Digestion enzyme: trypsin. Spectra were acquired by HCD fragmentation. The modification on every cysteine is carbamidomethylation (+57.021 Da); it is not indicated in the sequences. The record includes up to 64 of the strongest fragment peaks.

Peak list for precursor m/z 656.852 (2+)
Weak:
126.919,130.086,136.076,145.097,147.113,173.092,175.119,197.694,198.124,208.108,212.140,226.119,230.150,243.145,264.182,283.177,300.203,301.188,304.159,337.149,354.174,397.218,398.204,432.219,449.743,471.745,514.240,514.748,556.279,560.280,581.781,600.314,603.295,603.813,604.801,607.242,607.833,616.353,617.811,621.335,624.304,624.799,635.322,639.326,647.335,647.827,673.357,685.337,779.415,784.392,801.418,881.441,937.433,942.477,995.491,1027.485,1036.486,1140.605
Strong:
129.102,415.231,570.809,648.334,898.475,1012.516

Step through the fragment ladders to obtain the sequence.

Given a precursor m/z of 656.852 and a charge of 2+, the neutral mass equals 1311.689 Da.

y ions, from the C-terminus, starting at water plus a proton (19.018):
y1 175.119: +156.101 = R
y2 304.159: +129.040 = E
y3 432.219: +128.060 = Q
y4 560.280: +128.061 = Q
y5 673.357: +113.077 = L/I
y6 801.418: +128.061 = Q
y7 898.475: +97.057 = P
y8 1012.516: +114.041 = N
y9 1140.605: +128.089 = K
How far from the last y ion to MH+? 172.09 = perhaps A + T (order unknown)

b series read N-terminus first; origin at a proton (1.007):
b2 173.092: +172.085 = perhaps A + T (order unknown)
b3 301.188: +128.096 = K
b4 415.231: +114.043 = N

So far the sequence reads {172.085}KNPQLQQER, with masses in place of the unread parts. I and L are not distinguished.

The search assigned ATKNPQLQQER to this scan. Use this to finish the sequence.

172.085 = AT (calculated 172.085)
Peptide mass: 1311.690 Da (calculated).

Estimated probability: 99%
Annotation:
ion	m/z
y1	175.119
y2	304.159
y3	432.219
y4	560.280
y5	673.357
y6	801.418
y7	898.475
y7(2+)	449.743
y8	1012.516
y9	1140.605
y9(2+)	570.809
y10(2+)	621.335
b2	173.092
b3	301.188
b4	415.231
y6-NH3	784.392
y7-NH3	881.441
y8-NH3	995.491
b3-H2O	283.177
b4-H2O	397.218
b4-NH3	398.204
a2	145.097
precursor-NH3(2+)	648.334
int. PQ-CO	198.124
int. TK-H2O	212.140
int. PQ	226.119
int. TK	230.150
int. KN	243.145